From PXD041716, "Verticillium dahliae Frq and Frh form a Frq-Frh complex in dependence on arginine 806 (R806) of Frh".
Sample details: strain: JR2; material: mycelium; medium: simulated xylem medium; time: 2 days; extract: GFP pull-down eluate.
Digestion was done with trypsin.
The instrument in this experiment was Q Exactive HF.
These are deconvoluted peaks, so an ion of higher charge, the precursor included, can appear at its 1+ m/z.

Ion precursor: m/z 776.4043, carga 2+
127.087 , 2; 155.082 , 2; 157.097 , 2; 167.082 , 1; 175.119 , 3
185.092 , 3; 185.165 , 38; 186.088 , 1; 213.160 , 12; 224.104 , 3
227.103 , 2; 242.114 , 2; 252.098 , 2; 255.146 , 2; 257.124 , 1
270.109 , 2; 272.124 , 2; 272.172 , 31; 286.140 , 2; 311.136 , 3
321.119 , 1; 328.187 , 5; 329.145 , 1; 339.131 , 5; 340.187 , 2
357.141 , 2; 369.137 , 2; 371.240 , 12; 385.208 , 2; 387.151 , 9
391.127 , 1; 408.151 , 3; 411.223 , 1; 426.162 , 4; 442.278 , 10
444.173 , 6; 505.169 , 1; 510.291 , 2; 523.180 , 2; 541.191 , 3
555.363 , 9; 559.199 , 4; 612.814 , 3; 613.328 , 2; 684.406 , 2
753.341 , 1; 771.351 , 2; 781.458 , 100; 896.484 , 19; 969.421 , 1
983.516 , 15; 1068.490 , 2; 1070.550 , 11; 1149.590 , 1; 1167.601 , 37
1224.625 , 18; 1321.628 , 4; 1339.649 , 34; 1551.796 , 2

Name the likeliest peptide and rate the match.
1) LVDGPSSDPELAVPR | near certain

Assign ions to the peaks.
GP-CO internal 127.087, GP internal 155.082, PS-CO internal 157.097, PS-H2O internal 167.082, y1 175.119, PS internal 185.092, a2 185.165, b2 213.160, GPS-H2O internal 224.104, PE internal 227.103, GPS internal 242.114, y2-NH3 255.146, DGP internal 270.109, VDG internal 272.124, y2 272.172, b3 328.187, GPSS internal 329.145, PEL internal 340.187, DGPS internal 357.141, y3 371.240, b4 385.208, PSSD internal 387.151, PELA internal 411.223, y4 442.278, PELAV internal 510.291, y5 555.363, y12 2+ 612.814, y6 684.406, b8-H2O 753.341, b8 771.351, y7 781.458, y8 896.484, y9 983.516, y10 1070.550, y11-H2O 1149.590, y11 1167.601, y12 1224.625, y13-H2O 1321.628, y13 1339.649, parent 1551.796

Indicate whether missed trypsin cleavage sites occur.
It has none.

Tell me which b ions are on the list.
b2, b3, b4 and b8.

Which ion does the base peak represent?
At m/z 781.458: y7, corresponding to the last 7 residues (PELAVPR), charge 1+.